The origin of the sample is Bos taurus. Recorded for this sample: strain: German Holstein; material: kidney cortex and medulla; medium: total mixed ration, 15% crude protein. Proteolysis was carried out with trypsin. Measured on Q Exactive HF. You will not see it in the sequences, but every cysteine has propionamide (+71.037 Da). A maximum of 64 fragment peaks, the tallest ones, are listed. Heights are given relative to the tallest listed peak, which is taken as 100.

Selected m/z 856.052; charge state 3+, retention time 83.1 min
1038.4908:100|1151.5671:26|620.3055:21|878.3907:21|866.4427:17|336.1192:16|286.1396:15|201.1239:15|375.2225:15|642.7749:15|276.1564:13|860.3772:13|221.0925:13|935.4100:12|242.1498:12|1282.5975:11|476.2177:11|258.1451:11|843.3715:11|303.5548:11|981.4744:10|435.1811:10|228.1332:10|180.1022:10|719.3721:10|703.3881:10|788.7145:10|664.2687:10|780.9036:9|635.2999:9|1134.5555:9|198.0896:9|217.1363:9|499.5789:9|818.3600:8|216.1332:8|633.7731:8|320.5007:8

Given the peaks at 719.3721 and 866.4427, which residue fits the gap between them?
A residue mass of 147.0684, that of phenylalanine (F), matches the observed gap of 147.0706.

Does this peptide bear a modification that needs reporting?
Yes. To be listed: oxidation on M2.

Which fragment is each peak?
276.1564 = y2 +EK | 375.2225 = y3 +V | 620.3055 = y5 +NM | 719.3721 = y6 +V | 866.4427 = y7 +F | 981.4744 = y8 +D | 1038.4908 = y9 +G | 1151.5671 = y10 +L | 1282.5975 = y11 +M | 818.3600 = y22^3+ | 476.2177 = b4 | 878.3907 = b8 | 935.4100 = b9 +G | 258.1451 = y2-H2O | 1134.5555 = y10-NH3 | 860.3772 = b8-H2O | 221.0925 = int. GY | 286.1396 = int. EVG | 336.1192 = int. GYD

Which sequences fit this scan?
IM(ox)QSSSEVGYDAMLGDFVNMVEK
ID confidence: 0.99